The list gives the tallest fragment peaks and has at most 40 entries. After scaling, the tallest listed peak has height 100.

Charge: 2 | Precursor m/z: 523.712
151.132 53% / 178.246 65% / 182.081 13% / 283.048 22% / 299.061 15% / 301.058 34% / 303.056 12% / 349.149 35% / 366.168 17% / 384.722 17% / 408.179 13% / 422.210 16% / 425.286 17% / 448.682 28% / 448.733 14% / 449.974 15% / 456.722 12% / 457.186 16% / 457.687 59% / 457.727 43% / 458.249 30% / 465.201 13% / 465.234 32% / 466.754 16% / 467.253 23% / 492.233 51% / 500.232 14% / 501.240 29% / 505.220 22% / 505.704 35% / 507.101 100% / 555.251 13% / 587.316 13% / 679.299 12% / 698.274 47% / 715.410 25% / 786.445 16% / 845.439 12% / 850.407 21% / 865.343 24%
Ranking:
* NAYGGGGGGSSY (weak, 60%)
* none of these (weak, 40%)
Measured neutral mass: 1045.409 Da
Identified fragments: 698.274 y9+; 349.149 b3+; 865.343 b11+; 182.081 y1+

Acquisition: The material is from Homo sapiens. Recorded for this sample: material: CD34-enriched hematopoietic progenitor cells from mobilized blood; clinical group: benign (no hematological malignancy); extract: HLA class I peptides (W6/32 immunoaffinity); method: nano-LC-MS/MS, Orbitrap Fusion Lumos, CID, positive. Take into account that no protease digestion was applied to these peptides. Acquired with CID fragmentation.